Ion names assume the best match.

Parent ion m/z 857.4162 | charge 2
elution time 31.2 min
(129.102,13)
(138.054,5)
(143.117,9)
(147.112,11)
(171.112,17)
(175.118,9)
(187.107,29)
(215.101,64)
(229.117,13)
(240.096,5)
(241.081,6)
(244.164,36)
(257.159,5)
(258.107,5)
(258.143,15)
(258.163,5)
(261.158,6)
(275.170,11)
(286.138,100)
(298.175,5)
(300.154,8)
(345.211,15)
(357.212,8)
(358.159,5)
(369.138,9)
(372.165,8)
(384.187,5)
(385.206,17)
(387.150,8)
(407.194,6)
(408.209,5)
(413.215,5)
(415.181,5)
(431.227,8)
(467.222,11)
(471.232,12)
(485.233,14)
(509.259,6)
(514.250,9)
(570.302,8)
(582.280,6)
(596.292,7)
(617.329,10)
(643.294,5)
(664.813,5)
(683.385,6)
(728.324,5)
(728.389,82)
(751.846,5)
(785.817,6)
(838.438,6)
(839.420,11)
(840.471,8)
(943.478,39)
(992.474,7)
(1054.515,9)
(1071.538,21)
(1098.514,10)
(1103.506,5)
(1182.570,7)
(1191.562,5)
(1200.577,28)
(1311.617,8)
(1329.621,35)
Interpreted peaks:
147.112  y1
244.164  y2
345.211  y3
728.389  y7
943.478  y9
1071.538  y10
1200.577  y11
1329.621  y12
215.101  b2
286.138  b3
385.206  b4
514.250  b5
643.294  b6
129.102  y1-H2O
838.438  y8-H2O
839.420  y8-NH3
1054.515  y10-NH3
1182.570  y11-H2O
1311.617  y12-H2O
187.107  a2
258.143  a3
357.212  a4
143.117  int. VA-CO
171.112  int. VA
229.117  int. VE
240.096  int. EQ-H2O
258.107  int. EQ
300.154  int. AVE
358.159  int. VEE
369.138  int. EEQ-H2O
384.187  int. PSQA
387.150  int. EEQ
485.233  int. PSQAT
Possible peptides:
- DVAVEEQSQPSQATPK, confident
Calculated monoisotopic mass: 1712.8217 Da
Precursor mass error: -2.3 ppm
Backbone bonds with an ion: 10 of 15
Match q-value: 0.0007
Taxon: Sparus aurata

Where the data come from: Taxon: Sparus aurata. Sample conditions: material: skin mucus; treatment: hypoxia. Protein digestion was performed with trypsin. The spectra were recorded on Q Exactive.